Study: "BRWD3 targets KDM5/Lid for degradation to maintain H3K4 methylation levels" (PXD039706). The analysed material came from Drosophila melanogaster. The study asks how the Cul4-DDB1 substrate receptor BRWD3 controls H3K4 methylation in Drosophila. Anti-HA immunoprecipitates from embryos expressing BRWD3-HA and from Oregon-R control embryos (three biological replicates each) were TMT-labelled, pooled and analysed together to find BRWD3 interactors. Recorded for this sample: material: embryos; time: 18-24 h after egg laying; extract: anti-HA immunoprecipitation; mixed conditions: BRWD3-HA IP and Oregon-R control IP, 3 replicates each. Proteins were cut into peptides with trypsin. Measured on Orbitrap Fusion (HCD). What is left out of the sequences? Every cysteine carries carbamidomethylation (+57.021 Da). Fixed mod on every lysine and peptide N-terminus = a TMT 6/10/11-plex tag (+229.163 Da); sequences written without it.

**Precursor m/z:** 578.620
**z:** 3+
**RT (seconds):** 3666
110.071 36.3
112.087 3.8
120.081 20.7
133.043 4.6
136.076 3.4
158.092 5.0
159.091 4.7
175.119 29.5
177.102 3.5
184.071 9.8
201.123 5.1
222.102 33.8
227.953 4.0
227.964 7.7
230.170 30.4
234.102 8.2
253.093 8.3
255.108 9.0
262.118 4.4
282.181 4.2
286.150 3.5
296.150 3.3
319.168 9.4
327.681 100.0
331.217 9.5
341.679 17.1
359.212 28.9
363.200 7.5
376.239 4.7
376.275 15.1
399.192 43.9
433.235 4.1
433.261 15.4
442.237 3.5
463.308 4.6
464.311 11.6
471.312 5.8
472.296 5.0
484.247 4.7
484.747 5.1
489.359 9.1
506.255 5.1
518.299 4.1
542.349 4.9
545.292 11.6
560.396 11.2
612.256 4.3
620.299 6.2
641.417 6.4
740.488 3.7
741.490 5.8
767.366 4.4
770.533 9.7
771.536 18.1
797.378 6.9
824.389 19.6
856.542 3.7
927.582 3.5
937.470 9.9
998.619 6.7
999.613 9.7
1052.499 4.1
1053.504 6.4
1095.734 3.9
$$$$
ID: EWHDLGFNTTER
Match confidence: 99%
Lower-ranked matches: -
Molecular formula: C74[13C]4H113N20[15N]O24; Monoisotopic mass: 1732.8372 Da; Bonds covered: 9 of 11; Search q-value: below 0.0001; From protein: MTOR-associated protein MEAK7 (Dmel\CG5149, Q9VM22); Protein's organism: Drosophila melanogaster; Measured neutral mass: 1732.838 Da; Order not shown by the fragments: T9-E11
Annotated peaks: 175.119: y1 +R | 506.255: y4 +TTE | 620.299: y5 +N | 767.366: y6 +F | 824.389: y7 +G | 937.470: y8 +L | 1052.499: y9 +D | 359.212: b1 +E | 545.292: b2 +W | 341.679: b3²⁺ +H | 797.378: b4 +D | 399.192: b4²⁺ | 484.247: b6²⁺ +LG | 158.092: y1-NH3 | 286.150: y2-H2O | 331.217: a1 | 110.071: imm. H | 112.087: imm. R-NH3 | 120.081: imm. F | 159.091: imm. W | 230.170: tag ion | 484.747: b6²⁺ 13C